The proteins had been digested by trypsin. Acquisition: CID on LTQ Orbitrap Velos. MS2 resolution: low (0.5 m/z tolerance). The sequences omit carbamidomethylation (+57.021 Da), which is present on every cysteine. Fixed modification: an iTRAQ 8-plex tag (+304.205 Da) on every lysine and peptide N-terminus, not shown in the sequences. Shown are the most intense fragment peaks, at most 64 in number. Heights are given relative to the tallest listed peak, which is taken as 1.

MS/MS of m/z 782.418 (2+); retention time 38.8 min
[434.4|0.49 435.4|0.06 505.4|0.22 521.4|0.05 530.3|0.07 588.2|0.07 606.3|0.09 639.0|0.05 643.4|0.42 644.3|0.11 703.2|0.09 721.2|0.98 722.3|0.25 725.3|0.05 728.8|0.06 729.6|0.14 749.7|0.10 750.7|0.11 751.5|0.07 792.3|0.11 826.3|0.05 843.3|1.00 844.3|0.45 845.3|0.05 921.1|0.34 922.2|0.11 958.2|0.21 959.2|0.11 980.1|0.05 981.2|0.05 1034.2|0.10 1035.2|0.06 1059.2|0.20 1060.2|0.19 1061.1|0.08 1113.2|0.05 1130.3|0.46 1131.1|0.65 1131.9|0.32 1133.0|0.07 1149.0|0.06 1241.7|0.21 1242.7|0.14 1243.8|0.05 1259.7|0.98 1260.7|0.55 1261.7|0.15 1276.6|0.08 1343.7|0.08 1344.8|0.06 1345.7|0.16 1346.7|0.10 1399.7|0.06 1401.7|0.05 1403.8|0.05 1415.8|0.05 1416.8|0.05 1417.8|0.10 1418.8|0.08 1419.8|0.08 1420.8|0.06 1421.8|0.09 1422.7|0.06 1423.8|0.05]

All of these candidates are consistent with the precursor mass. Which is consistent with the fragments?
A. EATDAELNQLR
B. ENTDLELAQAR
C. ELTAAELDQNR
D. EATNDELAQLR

A. b and y ions that find a matching peak: 15 for A, 2 for B, 3 for C and 11 for D.

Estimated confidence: very strong, 99%
Identified fragments: 505.4 b2, 588.2 b3-H2O, 606.3 b3, 643.4 y5, 644.3 y5 iso1, 703.2 b4-H2O, 721.2 b4, 722.3 b4 iso1, 792.3 b5, 826.3 y7-NH3, 843.3 y7, 844.3 y7 iso1, 921.1 b6, 922.2 b6 iso1, 958.2 y8, 959.2 y8 iso1, 1034.2 b7, 1035.2 b7 iso1, 1059.2 y9, 1130.3 y10, 1276.6 b9